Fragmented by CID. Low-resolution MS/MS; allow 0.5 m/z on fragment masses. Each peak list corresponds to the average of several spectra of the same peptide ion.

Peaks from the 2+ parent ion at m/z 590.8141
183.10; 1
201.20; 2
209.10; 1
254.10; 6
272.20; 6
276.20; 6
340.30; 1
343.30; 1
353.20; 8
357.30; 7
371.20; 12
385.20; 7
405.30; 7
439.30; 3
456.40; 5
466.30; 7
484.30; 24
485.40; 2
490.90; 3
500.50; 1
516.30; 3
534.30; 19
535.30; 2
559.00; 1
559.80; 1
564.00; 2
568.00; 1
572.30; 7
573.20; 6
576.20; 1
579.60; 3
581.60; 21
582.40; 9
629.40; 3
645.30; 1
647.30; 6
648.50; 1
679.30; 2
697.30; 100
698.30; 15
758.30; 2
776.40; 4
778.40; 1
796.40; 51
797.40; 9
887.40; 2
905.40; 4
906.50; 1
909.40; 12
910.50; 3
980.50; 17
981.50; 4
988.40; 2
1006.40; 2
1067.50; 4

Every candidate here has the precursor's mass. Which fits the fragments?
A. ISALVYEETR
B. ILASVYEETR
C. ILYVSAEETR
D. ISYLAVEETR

ISALVYEETR, listed as A.

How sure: 99%
Identified fragments: 276.20 y2, 405.30 y3, 534.30 y4, 697.30 y5, 796.40 y6, 909.40 y7, 980.50 y8, 490.90 y8²⁺, 1067.50 y9, 272.20 b3, 385.20 b4, 484.30 b5, 647.30 b6, 776.40 b7, 905.40 b8, 516.30 y4-H2O, 679.30 y5-H2O, 778.40 y6-H2O, 183.10 b2-H2O, 254.10 b3-H2O, 466.30 b5-H2O, 629.40 b6-H2O, 887.40 b8-H2O, 988.40 b9-H2O, 357.30 a4, 456.40 a5, 581.60 precursor-H2O²⁺, 485.40 b5 M+1, 535.30 y4 M+1, 698.30 y5 M+1, 797.40 y6 M+1, 906.50 b8 M+1, 910.50 y7 M+1, 981.50 y8 M+1